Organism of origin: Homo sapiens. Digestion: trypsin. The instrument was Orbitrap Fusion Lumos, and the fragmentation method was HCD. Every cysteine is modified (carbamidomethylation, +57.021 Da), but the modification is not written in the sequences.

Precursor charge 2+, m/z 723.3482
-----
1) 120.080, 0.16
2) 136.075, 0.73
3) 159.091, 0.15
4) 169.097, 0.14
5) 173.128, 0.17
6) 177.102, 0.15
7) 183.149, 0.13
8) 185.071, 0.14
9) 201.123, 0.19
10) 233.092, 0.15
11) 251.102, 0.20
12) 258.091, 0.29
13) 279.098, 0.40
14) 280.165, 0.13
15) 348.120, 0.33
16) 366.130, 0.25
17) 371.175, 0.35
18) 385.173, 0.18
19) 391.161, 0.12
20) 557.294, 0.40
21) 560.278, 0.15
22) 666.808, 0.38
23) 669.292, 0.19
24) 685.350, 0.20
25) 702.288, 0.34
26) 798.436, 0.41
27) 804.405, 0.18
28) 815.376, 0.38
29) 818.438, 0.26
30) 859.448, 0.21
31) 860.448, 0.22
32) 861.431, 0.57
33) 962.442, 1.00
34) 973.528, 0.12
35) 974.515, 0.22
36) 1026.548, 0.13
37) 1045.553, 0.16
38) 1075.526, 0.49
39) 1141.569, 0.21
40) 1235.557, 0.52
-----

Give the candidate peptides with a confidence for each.
LPCIFICENNR(+10.01) 0.99

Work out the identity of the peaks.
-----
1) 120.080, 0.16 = imm(F)
2) 136.075, 0.73 = ?
3) 159.091, 0.15 = ?
4) 169.097, 0.14 = ?
5) 173.128, 0.17 = ?
6) 177.102, 0.15 = ?
7) 183.149, 0.13 = a2
8) 185.071, 0.14 = ?
9) 201.123, 0.19 = ?
10) 233.092, 0.15 = ?
11) 251.102, 0.20 = ?
12) 258.091, 0.29 = ?
13) 279.098, 0.40 = ?
14) 280.165, 0.13 = ?
15) 348.120, 0.33 = ?
16) 366.130, 0.25 = ?
17) 371.175, 0.35 = b3
18) 385.173, 0.18 = ?
19) 391.161, 0.12 = ?
20) 557.294, 0.40 = ?
21) 560.278, 0.15 = ?
22) 666.808, 0.38 = y10(2+)
23) 669.292, 0.19 = ?
24) 685.350, 0.20 = ?
25) 702.288, 0.34 = y5
26) 798.436, 0.41 = ?
27) 804.405, 0.18 = ?
28) 815.376, 0.38 = y6
29) 818.438, 0.26 = ?
30) 859.448, 0.21 = ?
31) 860.448, 0.22 = ?
32) 861.431, 0.57 = ?
33) 962.442, 1.00 = y7
34) 973.528, 0.12 = ?
35) 974.515, 0.22 = ?
36) 1026.548, 0.13 = ?
37) 1045.553, 0.16 = ?
38) 1075.526, 0.49 = y8
39) 1141.569, 0.21 = ?
40) 1235.557, 0.52 = y9
-----

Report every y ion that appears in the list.
y5, y6, y7, y8, y9 and y10.

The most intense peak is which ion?
Identity of m/z 962.442: y7 - the last 7 residues (FICENNR), charge 1+.